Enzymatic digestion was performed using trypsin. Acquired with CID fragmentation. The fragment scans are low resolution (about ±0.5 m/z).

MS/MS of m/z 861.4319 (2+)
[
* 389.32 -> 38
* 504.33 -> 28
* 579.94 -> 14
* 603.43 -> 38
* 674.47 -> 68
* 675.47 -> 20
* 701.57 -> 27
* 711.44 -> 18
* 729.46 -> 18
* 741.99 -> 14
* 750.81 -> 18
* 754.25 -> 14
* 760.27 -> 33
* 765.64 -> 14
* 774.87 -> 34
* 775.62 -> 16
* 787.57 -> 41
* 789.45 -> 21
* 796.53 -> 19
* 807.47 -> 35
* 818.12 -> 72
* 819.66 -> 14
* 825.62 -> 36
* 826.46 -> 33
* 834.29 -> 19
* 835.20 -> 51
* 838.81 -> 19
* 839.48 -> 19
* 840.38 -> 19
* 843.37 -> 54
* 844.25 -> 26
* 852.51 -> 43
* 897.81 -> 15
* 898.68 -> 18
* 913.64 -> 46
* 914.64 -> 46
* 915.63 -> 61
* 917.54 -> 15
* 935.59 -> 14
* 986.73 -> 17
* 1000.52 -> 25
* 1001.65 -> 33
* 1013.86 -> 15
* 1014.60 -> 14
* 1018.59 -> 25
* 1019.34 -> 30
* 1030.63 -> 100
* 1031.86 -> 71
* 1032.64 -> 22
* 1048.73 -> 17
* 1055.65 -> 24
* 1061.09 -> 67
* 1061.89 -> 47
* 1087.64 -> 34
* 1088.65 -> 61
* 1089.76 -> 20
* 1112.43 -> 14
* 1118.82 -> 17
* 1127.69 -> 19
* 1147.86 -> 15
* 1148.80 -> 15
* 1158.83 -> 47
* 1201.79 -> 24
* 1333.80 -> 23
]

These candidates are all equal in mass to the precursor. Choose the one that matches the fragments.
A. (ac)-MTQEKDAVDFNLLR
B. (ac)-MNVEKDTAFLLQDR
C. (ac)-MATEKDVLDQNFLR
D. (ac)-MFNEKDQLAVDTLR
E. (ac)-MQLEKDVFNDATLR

The answer is D, (ac)-MFNEKDQLAVDTLR. The counts of b and y ions that match are 2 for A, 2 for B, 2 for C, 15 for D and 6 for E.

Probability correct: 99%
Ions assigned: 389.32: y3 | 504.33: y4 | 579.94: y10++ | 603.43: y5 | 674.47: y6 | 675.47: y6 isotope | 701.57: y12++ | 787.57: y7 | 789.45: b6-H2O | 807.47: b6 | 852.51: precursor-H2O++ | 915.63: y8 | 917.54: b7-H2O | 935.59: b7 | 1030.63: y9 | 1158.83: y10 | 1333.80: b11